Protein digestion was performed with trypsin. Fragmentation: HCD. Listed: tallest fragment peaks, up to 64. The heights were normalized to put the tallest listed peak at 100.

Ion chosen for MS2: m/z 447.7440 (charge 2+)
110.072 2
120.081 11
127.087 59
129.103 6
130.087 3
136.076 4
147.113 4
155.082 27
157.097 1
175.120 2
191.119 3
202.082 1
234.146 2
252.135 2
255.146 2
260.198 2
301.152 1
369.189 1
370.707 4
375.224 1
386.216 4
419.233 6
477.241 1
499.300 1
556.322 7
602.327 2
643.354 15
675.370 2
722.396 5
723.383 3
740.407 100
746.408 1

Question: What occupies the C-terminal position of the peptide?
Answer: Arginine, written R.

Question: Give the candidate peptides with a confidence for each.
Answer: GPPSGLGGPR - 0.99

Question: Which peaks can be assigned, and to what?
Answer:
a2: 127.087
b2: 155.082
y1: 175.120
b3: 252.135
y2-NH3: 255.146
y4-NH3: 369.189
y8²⁺: 370.707
y4: 386.216
y9²⁺: 419.233
y5: 499.300
y6: 556.322
y7: 643.354
y8-H2O: 722.396
y8-NH3: 723.383
y8: 740.407